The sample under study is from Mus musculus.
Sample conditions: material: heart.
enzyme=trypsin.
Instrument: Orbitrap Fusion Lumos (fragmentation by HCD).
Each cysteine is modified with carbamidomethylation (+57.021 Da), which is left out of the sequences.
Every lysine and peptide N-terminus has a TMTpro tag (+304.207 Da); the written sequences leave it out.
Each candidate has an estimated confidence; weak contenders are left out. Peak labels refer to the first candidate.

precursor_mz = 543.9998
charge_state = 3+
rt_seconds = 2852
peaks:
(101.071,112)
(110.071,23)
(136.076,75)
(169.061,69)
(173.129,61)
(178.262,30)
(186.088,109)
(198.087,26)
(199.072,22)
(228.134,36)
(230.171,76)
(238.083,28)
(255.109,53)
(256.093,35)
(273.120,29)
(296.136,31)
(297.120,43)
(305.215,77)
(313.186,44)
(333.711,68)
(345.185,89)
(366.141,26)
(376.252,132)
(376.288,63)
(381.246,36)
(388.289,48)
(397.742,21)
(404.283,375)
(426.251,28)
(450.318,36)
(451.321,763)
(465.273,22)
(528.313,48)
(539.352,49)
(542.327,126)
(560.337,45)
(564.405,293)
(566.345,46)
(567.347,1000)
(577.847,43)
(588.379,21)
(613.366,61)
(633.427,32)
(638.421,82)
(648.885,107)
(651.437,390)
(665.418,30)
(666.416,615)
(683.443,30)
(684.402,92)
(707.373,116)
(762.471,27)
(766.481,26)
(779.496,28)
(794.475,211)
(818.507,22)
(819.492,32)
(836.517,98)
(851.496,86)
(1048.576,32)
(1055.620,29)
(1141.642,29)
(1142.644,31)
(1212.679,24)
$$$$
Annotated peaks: 101.071 (immonium Q) | 136.076 (immonium Y) | 186.088 (internal QG) | 228.134 (internal VQ) | 255.109 (internal GQS-H2O) | 273.120 (internal GQS) | 305.215 (tag ion) | 376.288 (a1) | 381.246 (y4-H2O^2) | 404.283 (b1) | 451.321 (y1) | 539.352 (a2) | 564.405 (y2) | 567.347 (b2) | 633.427 (y3-H2O) | 638.421 (a3) | 651.437 (y3) | 666.416 (b3) | 762.471 (y4-NH3) | 766.481 (a4) | 779.496 (y4) | 794.475 (b4) | 818.507 (y5-H2O) | 819.492 (y5-NH3) | 836.517 (y5) | 851.496 (b5) | 1048.576 (b7-H2O)
Interpretation: VYVQGQSLK 99%
Modified residues: only the fixed ones | Precursor error: +1.8 ppm | Matched intensity: 72% | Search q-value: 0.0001 | From protein: Complement factor H (Cfh, P06909) | Location: 405-413 | Taxon: Mus musculus | Neutral mass: 1628.978 Da | Residues the ladder does not order: none